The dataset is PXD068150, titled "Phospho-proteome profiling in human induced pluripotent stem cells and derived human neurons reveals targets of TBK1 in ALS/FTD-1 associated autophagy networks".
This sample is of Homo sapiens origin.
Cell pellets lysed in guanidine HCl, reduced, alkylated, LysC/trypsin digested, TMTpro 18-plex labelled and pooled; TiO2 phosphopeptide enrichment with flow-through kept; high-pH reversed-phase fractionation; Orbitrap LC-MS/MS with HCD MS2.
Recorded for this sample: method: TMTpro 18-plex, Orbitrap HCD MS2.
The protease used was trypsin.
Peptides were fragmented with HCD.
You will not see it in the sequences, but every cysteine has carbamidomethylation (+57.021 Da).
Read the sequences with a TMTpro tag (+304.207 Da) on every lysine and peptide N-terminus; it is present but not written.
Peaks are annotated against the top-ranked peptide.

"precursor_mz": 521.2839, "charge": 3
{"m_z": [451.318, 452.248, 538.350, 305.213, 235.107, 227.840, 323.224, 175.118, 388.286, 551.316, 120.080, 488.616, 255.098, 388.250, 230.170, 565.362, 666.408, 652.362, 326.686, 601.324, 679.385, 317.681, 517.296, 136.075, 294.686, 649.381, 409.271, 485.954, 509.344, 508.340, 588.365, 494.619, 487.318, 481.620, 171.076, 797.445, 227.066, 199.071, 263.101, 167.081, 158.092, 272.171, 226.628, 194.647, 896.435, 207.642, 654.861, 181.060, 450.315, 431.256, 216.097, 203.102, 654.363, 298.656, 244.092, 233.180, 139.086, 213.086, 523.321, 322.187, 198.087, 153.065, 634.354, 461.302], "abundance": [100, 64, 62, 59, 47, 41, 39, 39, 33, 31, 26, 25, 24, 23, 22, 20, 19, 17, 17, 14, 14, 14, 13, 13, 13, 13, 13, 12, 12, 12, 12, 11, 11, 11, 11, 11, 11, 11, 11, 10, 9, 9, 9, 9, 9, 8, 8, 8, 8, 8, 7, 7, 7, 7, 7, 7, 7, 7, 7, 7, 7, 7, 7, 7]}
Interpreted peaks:
* 451.318 = y1 +K
* 538.350 = y2 +S
* 666.408 = y3 +Q
* 452.248 = b1 +M[Oxidation]
* 551.316 = b2 +V
* 652.362 = b3 +T
* 896.435 = b5 +ED
* 649.381 = y3-NH3
* 487.318 = b2-CH4SO
* 588.365 = b3-CH4SO
* 634.354 = b3-H2O
* 523.321 = a2
* 305.213 = tag ion
Ranking:
#1 M[Oxidation]VTEDQSK - 0.99
Monoisotopic mass: 1560.8315 Da
Cleavages seen: 6 of 7
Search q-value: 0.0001
Protein match: Large ribosomal subunit protein mL39 (MRPL39, Q9NYK5)
Precursor neutral mass: 1560.830 Da
Order not fixed by the main ion series: E4-D5